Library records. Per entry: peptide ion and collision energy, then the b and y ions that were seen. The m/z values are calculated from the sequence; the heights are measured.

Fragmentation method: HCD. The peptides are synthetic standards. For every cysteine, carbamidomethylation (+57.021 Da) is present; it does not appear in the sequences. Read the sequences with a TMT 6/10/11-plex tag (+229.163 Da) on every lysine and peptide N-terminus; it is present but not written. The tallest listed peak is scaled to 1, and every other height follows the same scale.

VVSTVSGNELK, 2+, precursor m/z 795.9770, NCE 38
329.239|1.000 b1
376.276|0.540 y1
428.307|0.450 b2
489.360|0.270 y2
515.339|0.220 b3
616.387|0.230 b4
618.402|0.080 y3
715.455|0.150 b5
732.445|0.050 y4
789.467|0.120 y5
802.487|0.080 b6
859.509|0.040 b7
876.499|0.230 y6
973.552|0.050 b8
975.567|0.080 y7
1076.615|0.060 y8
1102.594|0.090 b9
1163.647|0.140 y9
1215.678|0.040 b10
1262.715|0.120 y10

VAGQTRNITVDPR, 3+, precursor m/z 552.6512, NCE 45
175.119|0.570 y1
272.172|1.000 y2
329.239|0.070 b1
400.276|0.040 b2
421.756|0.030 b6^2
457.297|0.040 b3
478.777|0.030 b7^2
585.356|0.070 b4
585.843|0.020 b9^2
686.403|0.020 b5
692.891|0.030 b11^2

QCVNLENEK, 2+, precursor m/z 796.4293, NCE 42
358.229|0.620 b1
376.276|1.000 y1
505.318|0.320 y2
518.259|0.760 b2
617.328|0.300 b3
619.361|0.340 y3
731.371|0.660 b4
748.404|0.160 y4
844.455|0.200 b5
973.497|0.140 b6
975.531|0.140 y6
1087.540|0.130 b7

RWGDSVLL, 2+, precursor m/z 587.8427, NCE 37
132.102|0.110 y1
245.186|0.230 y2
344.254|0.040 y3
372.703|1.000 b4^2
386.271|0.060 b1
416.219|0.620 b5^2
465.753|0.580 b6^2
522.295|0.450 b7^2
744.399|0.140 b4
831.431|0.160 b5
930.500|0.230 b6
1043.583|0.040 b7

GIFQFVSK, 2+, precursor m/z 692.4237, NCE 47
287.192|1.000 b1
376.276|0.230 y1
400.276|0.570 b2
463.308|0.310 y2
547.344|0.300 b3
562.376|0.120 y3
675.403|0.380 b4
709.445|0.090 y4
822.471|0.120 b5
837.503|0.030 y5
921.540|0.030 b6
984.572|0.020 y6

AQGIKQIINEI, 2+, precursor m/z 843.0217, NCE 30
301.207|0.130 b1
375.187|0.030 y3
429.266|0.100 b2
478.818|0.100 b5^2
486.287|0.040 b3
488.271|0.010 y4
542.848|0.320 b6^2
599.390|0.730 b7^2
600.382|0.010 y8^2
601.356|0.010 y5
655.932|0.920 b8^2
712.953|0.560 b9^2
729.414|0.020 y6
777.474|1.000 b10^2
956.629|0.040 b5
1084.688|0.030 b6
1086.672|0.060 y7
1197.772|0.040 b7
1199.756|0.020 y8
1256.778|0.040 y9
1310.856|0.030 b8
1384.836|0.030 y10